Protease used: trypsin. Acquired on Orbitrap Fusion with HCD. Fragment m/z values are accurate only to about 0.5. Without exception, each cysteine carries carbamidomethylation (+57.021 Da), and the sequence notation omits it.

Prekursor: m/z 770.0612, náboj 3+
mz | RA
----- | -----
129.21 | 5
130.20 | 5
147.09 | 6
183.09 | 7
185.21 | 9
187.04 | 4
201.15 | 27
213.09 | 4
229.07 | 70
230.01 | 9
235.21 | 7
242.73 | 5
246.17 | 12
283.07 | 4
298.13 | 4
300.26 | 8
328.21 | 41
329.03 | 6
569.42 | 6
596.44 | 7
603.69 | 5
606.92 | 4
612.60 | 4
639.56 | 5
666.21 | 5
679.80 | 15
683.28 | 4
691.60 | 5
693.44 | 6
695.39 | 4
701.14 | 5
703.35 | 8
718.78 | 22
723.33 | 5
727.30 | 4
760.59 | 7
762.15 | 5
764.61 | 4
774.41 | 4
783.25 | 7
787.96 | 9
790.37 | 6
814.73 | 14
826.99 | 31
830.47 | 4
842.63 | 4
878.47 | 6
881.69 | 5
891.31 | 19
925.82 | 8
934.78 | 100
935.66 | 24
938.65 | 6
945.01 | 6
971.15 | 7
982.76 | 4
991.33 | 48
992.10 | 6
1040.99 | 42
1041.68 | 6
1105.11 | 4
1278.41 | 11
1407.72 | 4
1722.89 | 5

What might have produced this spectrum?
- VEVISESEGTAGGYREVVAEVK (very strong)

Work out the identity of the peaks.
ion	m/z
y1	147.09
a2	201.15
b2	229.07
y2	246.17
a3	300.26
b3	328.21
y11^2	603.69
y14^2	718.78
y17^2	891.31
y18^2	934.78
y19^2	991.33
y20^2	1040.99
y21^2	1105.11

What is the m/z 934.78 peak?
m/z 934.78 = y18^2; the last 18 residues (SESEGTAGGYREVVAEVK), charge 2+.

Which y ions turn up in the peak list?
y1, y2, y11, y14, y17, y18, y19, y20 and y21.

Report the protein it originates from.
Peptide chain release factor 1 (prfA, A9W1A4), residues 148 to 169.

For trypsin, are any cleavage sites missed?
1, C-terminal to R15.